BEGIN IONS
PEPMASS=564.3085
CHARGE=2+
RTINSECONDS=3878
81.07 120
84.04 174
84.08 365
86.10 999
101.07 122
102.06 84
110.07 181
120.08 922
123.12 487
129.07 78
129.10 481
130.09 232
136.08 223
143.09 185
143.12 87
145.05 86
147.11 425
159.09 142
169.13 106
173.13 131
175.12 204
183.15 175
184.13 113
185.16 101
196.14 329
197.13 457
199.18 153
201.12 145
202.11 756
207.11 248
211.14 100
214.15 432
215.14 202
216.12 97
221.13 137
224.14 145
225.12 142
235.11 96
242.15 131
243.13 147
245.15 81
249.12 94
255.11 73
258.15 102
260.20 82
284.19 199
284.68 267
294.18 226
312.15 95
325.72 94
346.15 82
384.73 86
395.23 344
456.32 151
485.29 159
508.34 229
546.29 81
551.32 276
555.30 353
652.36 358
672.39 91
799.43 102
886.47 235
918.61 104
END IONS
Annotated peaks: 84.04 = Q-NH3 immonium; 84.08 = K-NH3 immonium; 86.10 = L/I immonium; 101.07 = a1; 120.08 = F immonium; 129.10 = y1-H2O; 130.09 = y1-NH3; 147.11 = y1; 214.15 = a2; 224.14 = b2-H2O; 225.12 = b2-NH3; 242.15 = b2; 258.15 = internal TGV; 294.18 = y2; 312.15 = b3-NH3; 395.23 = y3; 551.32 = y5; 555.30 = precursor-H2O²⁺; 652.36 = y6; 799.43 = y7; 886.47 = y8
Match: QLSFTGVTFK [0.99]
Mods: none
Monoisotopic mass: 1126.6023 Da
Protein match: Protein strawberry notch homolog 1 (Sbno1, Q689Z5)

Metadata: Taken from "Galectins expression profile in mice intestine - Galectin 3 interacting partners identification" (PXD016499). The sample was taken from Mus musculus. Experimental condition: strain: C57BL/6; material: jejunum enterocytes. Cleavage enzyme: trypsin. How were the ions fragmented? By HCD.